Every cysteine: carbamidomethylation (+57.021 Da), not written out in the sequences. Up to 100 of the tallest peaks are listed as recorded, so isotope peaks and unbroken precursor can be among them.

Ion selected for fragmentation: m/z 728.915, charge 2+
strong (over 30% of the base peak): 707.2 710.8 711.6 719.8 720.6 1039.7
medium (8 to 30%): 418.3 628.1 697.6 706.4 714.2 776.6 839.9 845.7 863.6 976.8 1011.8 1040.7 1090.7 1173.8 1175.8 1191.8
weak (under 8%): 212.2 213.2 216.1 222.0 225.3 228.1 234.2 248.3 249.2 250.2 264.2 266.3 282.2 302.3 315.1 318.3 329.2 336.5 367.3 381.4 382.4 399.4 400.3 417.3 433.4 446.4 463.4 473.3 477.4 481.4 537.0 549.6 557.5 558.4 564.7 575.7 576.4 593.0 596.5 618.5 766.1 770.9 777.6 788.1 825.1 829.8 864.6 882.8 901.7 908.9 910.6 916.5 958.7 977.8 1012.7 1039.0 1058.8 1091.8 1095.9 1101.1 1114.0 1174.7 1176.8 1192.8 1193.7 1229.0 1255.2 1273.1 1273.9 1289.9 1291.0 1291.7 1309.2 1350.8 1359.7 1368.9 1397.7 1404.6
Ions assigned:
- y2+, 282.2
- y3+, 418.3
- y5+, 618.5
- y7+, 776.6
- y8+, 863.6
- y9+, 976.8
- y10+, 1090.7
- y11+, 1191.8
- y11++, 596.5
- b2+, 266.3
- b3+, 367.3
- b4+, 481.4
- b9+, 910.6
- b10+, 1039.7
- b11+, 1175.8
- y8-H2O+, 845.7
- y9-H2O+, 958.7
- y11-H2O+, 1173.8
- b4-H2O+, 463.4
- b12-H2O++, 628.1
- a10+, 1011.8
- parent-H2O++, 719.8
- y7+ iso1, 777.6
- y8+ iso1, 864.6
- y9+ iso1, 977.8
- b10+ iso1, 1040.7
- y10+ iso1, 1091.8
- b11+ iso1, 1176.8
- y11+ iso1, 1192.8
Candidate peptides:
#1 VR(+10)TNLSGTAEK(+8)PR(+10) - 0.99
Mods: a heavy SILAC label on R2, a heavy SILAC label on K11 and a heavy SILAC label on R13
Formula: C41[13C]18H105N11[15N]10O20
Backbone bonds with an ion: 9 of 12
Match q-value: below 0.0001
Protein: Large ribosomal subunit protein uL18 (rplR, A6QJ76)
Location: 18-30
Species: Staphylococcus aureus
Observed mass: 1455.815 Da

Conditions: This one is from Staphylococcus aureus subsp. aureus str. Newman. Conditions of this sample: strain: Newman; material: cells; medium: chemically defined medium without methionine; treatment: methionine addition after methionine deprivation; dose: 10 mM methionine. Digest: trypsin. MS2 resolution: low (0.5 m/z tolerance).